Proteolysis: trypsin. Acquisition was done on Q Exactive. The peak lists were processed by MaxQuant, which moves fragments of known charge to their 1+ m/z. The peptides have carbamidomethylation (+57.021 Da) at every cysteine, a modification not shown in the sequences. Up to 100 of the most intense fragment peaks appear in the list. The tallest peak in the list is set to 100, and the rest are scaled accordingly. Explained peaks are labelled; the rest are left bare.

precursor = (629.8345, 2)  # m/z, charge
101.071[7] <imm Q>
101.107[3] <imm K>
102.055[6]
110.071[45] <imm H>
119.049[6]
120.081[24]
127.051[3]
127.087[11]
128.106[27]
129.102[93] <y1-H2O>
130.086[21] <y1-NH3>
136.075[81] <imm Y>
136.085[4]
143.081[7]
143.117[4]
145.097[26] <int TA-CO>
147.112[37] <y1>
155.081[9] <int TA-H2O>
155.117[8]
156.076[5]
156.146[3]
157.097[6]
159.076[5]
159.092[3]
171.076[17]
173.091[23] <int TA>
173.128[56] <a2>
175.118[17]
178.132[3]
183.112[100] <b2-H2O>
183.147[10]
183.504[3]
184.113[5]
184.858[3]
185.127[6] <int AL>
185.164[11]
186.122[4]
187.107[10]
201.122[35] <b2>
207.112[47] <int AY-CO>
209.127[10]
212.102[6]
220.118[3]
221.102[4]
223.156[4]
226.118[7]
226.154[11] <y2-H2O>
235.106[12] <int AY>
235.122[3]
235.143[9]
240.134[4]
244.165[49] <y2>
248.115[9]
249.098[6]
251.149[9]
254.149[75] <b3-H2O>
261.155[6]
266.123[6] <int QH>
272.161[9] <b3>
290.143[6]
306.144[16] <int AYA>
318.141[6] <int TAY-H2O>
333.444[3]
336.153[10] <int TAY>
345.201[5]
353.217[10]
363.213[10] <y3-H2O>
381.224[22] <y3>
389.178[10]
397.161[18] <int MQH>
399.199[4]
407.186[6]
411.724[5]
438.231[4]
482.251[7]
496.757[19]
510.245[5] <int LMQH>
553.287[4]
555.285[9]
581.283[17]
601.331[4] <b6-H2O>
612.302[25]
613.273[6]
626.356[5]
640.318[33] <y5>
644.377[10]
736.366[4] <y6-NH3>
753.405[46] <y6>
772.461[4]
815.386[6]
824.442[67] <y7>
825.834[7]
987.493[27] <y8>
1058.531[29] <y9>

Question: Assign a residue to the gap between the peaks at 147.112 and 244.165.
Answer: Gap of 97.053 observed, consistent with residue mass 97.053 for proline (P).

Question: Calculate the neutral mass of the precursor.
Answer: That works out to 1257.654 Da: (m/z − 1.00728) × 2.

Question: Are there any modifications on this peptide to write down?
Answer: No, nothing to report.

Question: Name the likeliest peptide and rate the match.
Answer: {"VTAYALMQHPK": 0.99}

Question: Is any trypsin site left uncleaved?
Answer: It has none.

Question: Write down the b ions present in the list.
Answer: b2 and b3.